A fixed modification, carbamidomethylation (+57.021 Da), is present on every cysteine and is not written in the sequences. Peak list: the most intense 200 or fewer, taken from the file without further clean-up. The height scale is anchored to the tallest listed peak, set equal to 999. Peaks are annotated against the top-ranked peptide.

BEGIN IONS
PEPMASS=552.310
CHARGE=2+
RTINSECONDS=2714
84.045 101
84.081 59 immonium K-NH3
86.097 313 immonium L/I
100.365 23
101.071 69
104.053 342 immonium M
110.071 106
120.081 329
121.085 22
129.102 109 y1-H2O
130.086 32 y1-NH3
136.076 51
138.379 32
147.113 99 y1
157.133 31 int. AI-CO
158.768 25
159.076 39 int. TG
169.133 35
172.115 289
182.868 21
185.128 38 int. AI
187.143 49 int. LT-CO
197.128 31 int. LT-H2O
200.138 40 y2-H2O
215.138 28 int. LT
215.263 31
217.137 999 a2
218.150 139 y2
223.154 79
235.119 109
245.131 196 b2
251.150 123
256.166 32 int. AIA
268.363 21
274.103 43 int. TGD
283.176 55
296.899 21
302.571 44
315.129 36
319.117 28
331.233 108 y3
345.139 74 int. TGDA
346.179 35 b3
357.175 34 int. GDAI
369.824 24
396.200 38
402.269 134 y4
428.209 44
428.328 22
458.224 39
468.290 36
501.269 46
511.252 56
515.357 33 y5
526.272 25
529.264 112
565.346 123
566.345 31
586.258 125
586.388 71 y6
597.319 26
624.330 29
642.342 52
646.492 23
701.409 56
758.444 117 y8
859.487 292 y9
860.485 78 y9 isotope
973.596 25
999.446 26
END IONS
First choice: MLTGDAIAIAK
Reliability: weak, 50%
Next best: MLTGDALAIAK (weak, 50%)
Precursor neutral mass: 1102.605 Da

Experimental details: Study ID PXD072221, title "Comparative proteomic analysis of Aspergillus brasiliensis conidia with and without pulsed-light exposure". Sample source (organism): Aspergillus brasiliensis CBS 101740. Sample conditions: strain: CBS 101740; material: conidia; treatment: untreated control; dose: 0 J/cm2. Peptides were generated by digestion with trypsin. Measurements were performed with Q Exactive HF as the instrument.